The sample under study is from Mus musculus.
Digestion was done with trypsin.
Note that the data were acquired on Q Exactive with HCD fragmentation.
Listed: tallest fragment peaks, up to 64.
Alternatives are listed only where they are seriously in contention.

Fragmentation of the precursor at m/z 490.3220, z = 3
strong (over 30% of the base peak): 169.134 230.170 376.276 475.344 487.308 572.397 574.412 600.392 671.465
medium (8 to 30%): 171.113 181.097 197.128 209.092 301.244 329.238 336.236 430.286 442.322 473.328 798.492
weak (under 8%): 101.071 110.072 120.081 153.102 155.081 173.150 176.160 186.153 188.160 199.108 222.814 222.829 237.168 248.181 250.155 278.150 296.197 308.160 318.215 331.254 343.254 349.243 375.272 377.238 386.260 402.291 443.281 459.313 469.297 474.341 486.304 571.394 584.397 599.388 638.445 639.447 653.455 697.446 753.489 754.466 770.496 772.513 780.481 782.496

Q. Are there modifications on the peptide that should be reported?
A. Yes. Present: a TMT 6/10/11-plex tag on the N-terminus and a TMT 6/10/11-plex tag on K10.

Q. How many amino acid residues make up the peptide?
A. Number of residues: 10.

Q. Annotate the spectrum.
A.
487.308: b3
475.344: y2
600.392: b4
376.276: y1
572.397: a4
169.134: PV-CO internal
671.465: y4
230.170: tag ion
574.412: y3
197.128: PV internal
329.238: b1
430.286: b2
171.113: GI internal
181.097: PT-H2O internal
301.244: a1
798.492: b6
336.236: y4++
780.481: b6-H2O
199.108: PT internal
459.313: a3
469.297: b3-H2O
770.496: a6
697.446: b5
772.513: y5
402.291: a2
296.197: PVV internal
653.455: y4-H2O

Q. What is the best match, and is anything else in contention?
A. (tmt)-VTGIPTPVVK(tmt) (0.99)

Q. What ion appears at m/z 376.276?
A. Peak at m/z 376.276, assigned y1: the last residue (K), charge 1+.